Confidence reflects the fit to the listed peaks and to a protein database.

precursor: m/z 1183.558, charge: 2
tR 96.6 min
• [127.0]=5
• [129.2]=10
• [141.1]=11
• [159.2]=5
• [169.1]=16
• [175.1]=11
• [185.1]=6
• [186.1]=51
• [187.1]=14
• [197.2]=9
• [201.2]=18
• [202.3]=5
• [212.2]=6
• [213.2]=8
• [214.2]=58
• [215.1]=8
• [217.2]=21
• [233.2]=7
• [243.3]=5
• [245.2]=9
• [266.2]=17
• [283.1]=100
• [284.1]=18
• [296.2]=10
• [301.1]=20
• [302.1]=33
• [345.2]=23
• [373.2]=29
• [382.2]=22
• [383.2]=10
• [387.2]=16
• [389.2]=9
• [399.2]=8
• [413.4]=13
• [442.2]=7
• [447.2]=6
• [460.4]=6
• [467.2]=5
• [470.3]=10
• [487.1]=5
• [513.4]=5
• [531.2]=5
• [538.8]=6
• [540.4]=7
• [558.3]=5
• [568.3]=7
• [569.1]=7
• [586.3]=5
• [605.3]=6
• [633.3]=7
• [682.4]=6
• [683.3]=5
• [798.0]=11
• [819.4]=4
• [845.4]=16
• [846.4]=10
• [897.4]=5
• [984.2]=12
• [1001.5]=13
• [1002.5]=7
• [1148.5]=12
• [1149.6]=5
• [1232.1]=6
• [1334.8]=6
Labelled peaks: y1 +R 175.1, y3 +EY 467.2, y4 +T 568.3, y5 +N 682.4, y6 +Y 845.4, y8 +GV 1001.5, y9 +F 1148.5, y13++ 798.0, y17++ 984.2, b2 +NV 214.2, b3 +S 301.1, b2-NH3 197.2, b3-H2O 283.1, b4-H2O 382.2, a2 186.1, y6 iso1 846.4, y8 iso1 1002.5, y9 iso1 1149.6
Top candidate: NVSVPFGAPYGEFGVYNTEYR, 99%
Modified residues: none | Elemental formula: C110H152N26O33 | Theoretical neutral mass: 2365.1015 Da | Bonds covered: 11 of 20 | Taxon: Mycolicibacterium smegmatis | Neutral mass: 2365.101 Da | Order not shown by the fragments: N1-V2, P5-A8, P9-E12, G14-V15, E19-Y20

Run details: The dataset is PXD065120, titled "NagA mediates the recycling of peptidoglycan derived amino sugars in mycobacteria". Origin (species): Mycolicibacterium smegmatis. Experimental condition: material: whole cells; medium: Middlebrook 7H9; time: mid-exponential phase (OD600 0.8); genotype: wild type. The protein sample was treated with trypsin for digestion. Instrument = Orbitrap Fusion. Expect fragment mass errors of up to 0.5 m/z.